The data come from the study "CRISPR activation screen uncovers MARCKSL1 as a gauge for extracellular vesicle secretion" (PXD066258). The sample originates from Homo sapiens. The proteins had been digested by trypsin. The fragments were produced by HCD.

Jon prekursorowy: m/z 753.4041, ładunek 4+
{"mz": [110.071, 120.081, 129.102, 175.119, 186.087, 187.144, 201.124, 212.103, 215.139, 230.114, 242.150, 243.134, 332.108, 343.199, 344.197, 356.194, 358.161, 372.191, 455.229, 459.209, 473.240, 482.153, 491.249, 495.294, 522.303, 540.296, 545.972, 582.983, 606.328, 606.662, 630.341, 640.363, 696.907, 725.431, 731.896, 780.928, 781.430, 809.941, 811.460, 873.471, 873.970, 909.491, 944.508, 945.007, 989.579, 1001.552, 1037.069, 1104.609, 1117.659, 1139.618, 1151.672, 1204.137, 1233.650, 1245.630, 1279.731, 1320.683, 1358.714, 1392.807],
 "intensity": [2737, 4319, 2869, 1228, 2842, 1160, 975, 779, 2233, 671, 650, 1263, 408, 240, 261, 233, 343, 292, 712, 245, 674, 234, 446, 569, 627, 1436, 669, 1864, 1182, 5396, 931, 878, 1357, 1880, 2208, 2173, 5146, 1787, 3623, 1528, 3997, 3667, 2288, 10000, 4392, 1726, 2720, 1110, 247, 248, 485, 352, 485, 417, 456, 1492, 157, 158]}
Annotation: {"110.071": "imm H", "120.081": "imm F", "129.102": "y1-H2O", "215.139": "a2", "243.134": "b2", "343.199": "int(TQL)", "356.194": "int(LQN)", "358.161": "int(IED)", "372.191": "b3-H2O", "459.209": "int(TIED)", "473.240": "b4-H2O", "491.249": "b4", "640.363": "y11(2+)", "696.907": "y12(2+)", "811.460": "y14(2+)", "1139.618": "y20(2+)", "1151.672": "y10", "1204.137": "y21(2+)", "1279.731": "y11", "1392.807": "y12"}
Sequence: ELFTIEDLQNSVTQLQLQSLHAAQRK
ID confidence: 0.90
Monoisotopic mass: 3009.5883 Da
Bonds covered: 8 of 25
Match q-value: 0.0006
Residues the ladder does not order: E1-L2, F3-T4, D7-V12, T13-Q14, L17-K26